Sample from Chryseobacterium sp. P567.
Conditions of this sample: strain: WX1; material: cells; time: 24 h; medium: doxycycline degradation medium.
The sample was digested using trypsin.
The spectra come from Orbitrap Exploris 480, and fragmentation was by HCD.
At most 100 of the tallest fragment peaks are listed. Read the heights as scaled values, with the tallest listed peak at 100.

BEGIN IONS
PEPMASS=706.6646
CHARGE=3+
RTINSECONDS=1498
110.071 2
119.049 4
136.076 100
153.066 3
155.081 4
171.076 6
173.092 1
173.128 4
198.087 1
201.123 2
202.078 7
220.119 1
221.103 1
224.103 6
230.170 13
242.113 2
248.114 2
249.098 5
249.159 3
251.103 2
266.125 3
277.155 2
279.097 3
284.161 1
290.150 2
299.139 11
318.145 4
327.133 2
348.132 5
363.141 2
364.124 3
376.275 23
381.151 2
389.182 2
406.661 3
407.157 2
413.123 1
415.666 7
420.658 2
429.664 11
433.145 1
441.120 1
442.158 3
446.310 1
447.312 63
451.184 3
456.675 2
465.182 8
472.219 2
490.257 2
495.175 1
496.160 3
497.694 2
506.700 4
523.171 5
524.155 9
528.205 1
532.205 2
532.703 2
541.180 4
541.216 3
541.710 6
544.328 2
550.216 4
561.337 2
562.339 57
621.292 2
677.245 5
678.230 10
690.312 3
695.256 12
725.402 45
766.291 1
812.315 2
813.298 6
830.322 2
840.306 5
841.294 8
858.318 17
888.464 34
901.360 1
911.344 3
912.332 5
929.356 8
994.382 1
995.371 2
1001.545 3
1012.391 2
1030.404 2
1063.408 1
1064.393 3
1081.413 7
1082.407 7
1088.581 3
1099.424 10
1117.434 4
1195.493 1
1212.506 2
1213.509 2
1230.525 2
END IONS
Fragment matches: 110.071 is imm H | 136.076 is imm Y | 155.081 is int(PG) | 173.092 is int(AT) | 173.128 is int(SI-CO) | 201.123 is int(SI) | 230.170 is tag ion | 248.114 is b2-H2O | 249.098 is b2-NH3 | 249.159 is int(IY-CO) | 251.103 is int(YD-CO) | 266.125 is b2 | 277.155 is int(IY) | 279.097 is int(YD) | 299.139 is int(YY-CO) | 318.145 is int(PGY) | 327.133 is int(YY) | 348.132 is b6^2 | 363.141 is b3-H2O | 364.124 is b3-NH3 | 376.275 is y1 | 381.151 is b3 | 389.182 is int(PGYA) | 413.123 is int(HDC[+57.0215]) | 420.658 is b7-H2O^2 | 429.664 is b7^2 | 442.158 is int(YYD) | 447.312 is y2 | 465.182 is b8^2 | 506.700 is b9-H2O^2 | 523.171 is b4-H2O | 524.155 is b4-NH3 | 541.180 is b4 | 544.328 is y3-H2O | 550.216 is b10-H2O^2 | 562.339 is y3 | 677.245 is b6-H2O | 678.230 is b6-NH3 | 695.256 is b6 | 725.402 is y4 | 830.322 is a7 | 840.306 is b7-H2O | 841.294 is b7-NH3 | 858.318 is b7 | 888.464 is y5 | 901.360 is a8 | 911.344 is b8-H2O | 912.332 is b8-NH3 | 929.356 is b8 | 1001.545 is y6 | 1012.391 is b9-H2O | 1030.404 is b9 | 1088.581 is y7 | 1099.424 is b10-H2O | 1117.434 is b10 | 1212.506 is b11-H2O | 1213.509 is b11-H2O iso1 | 1230.525 is b11
Suggested sequence: QHDC[+57.0215]PGYATSIYYDAK[+229.1629]
Probability: 99%
Molecular formula: C91[13C]4H137N22[15N]O30S
Theoretical neutral mass: 2116.9727 Da
Mass error: -0.3 ppm
Backbone bonds with an ion: 13 of 15
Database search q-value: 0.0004
Protein match: Uncharacterized protein (EU348_15490, A0A411DQ99)
Precursor neutral mass: 2116.972 Da
Order not fixed by the main ion series: Q1-H2, P5-G6